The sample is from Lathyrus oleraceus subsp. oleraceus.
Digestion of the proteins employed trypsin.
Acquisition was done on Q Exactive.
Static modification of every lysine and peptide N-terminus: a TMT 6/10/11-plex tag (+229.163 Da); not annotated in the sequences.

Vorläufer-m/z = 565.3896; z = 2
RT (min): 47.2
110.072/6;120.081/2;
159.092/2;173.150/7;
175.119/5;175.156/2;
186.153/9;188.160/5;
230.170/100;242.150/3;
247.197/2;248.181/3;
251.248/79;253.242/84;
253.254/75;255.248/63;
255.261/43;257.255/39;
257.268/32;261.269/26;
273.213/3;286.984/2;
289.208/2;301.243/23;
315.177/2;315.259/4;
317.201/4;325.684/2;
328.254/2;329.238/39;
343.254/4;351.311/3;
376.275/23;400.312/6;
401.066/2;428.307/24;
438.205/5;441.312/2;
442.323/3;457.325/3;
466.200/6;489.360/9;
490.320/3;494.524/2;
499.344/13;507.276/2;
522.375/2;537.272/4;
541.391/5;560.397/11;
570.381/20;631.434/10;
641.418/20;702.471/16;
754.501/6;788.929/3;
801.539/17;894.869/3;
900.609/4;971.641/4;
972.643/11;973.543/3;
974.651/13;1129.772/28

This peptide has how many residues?
Residue count: 7.

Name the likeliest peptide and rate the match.
- VVAAALK (99%)

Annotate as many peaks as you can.
  230.170 intact tag
  242.150 int VAA
  301.243 a_1
  329.238 b_1
  376.275 y_1
  400.312 a_2
  428.307 b_2
  489.360 y_2
  499.344 b_3
  560.397 y_3
  570.381 b_4
  631.434 y_4
  641.418 b_5
  702.471 y_5
  754.501 b_6
  801.539 y_6
  1129.772 prec

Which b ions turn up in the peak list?
b1, b2, b3, b4, b5 and b6.

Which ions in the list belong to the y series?
y1, y2, y3, y4, y5 and y6.

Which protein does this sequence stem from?
Dihydrolipoamide acetyltransferase component of pyruvate dehydrogenase complex (KIW84_064782, A0A9D5ABJ0, Pisum sativum), residues 755 to 761.

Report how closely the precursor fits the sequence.
Theoretical m/z = 565.3891, thus error = +0.9 ppm.